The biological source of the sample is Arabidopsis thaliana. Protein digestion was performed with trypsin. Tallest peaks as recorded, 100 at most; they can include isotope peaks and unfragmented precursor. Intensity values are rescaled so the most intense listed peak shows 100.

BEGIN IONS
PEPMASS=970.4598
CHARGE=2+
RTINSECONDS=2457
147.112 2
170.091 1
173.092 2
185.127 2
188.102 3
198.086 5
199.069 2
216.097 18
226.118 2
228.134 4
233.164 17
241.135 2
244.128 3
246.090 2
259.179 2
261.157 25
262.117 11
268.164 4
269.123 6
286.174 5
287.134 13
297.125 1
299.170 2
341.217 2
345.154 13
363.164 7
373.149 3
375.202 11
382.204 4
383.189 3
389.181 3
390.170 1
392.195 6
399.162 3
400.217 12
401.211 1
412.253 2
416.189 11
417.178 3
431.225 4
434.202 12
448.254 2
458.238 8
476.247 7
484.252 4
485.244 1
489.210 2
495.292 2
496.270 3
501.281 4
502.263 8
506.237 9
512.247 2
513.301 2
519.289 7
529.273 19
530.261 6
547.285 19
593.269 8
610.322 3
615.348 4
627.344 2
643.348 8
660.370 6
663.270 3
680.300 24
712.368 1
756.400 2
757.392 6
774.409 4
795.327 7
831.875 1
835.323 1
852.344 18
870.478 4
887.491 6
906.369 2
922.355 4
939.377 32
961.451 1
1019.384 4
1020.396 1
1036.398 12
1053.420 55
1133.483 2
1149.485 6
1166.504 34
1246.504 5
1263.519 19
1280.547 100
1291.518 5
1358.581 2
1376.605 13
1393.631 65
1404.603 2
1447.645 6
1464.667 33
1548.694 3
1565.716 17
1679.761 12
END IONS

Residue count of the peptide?
Residue count: 18.

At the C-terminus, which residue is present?
Residue: lysine (K).

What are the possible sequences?
IFNTAINLNSGDSSNMNK
Chance of being right: 99%

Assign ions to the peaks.
y12+ (1280.547); y13+ (1393.631); y10+ (1053.420); y11+ (1166.504); y14+ (1464.667); y9+ (939.377); b2+ (261.157); y6+ (680.300); y12-NH3+ (1263.519); b5+ (547.285); b5-H2O+ (529.273); y8+ (852.344); internal NT (216.097); y15+ (1565.716); a2+ (233.164); internal FNT-H2O (345.154); y13-NH3+ (1376.605); internal NTA (287.134); b16+ (1679.761); internal FNTA (434.202); internal NTAI (400.217); y10-NH3+ (1036.398); b3+ (375.202); internal FN (262.117); y4+ (506.237); b4-H2O+ (458.238); y5+ (593.269); b6-NH3+ (643.348); y7+ (795.327); a5+ (519.289); internal FNT (363.164); b4+ (476.247); b8+ (887.491); y3+ (392.195); y11-NH3+ (1149.485); b5-NH3+ (530.261); y14-NH3+ (1447.645); b6+ (660.370); internal NTA-H2O (269.123); internal NT-H2O (198.086); internal TAI (286.174); b7+ (774.409); internal IN (228.134); y9-NH3+ (922.355); internal TAI-H2O (268.164); y2-NH3+ (244.128); internal NT-CO (188.102); y15-NH3+ (1548.694); y6-NH3+ (663.270); y1+ (147.112); internal TA (173.092); internal NM (246.090); internal INL (341.217); internal AIN (299.170); internal AINL (412.253); internal AI (185.127); b7-H2O+ (756.400); a4+ (448.254); y4-NH3+ (489.210); y16-NH3++ (831.875); prec-H2O++ (961.451); y8-NH3+ (835.323)

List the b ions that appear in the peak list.
b2, b3, b4, b5, b6, b7, b8 and b16.

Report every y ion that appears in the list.
y1, y3, y4, y5, y6, y7, y8, y9, y10, y11, y12, y13, y14 and y15.

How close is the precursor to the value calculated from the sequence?
Referenced to the computed m/z of 970.4625, the error is -2.8 ppm.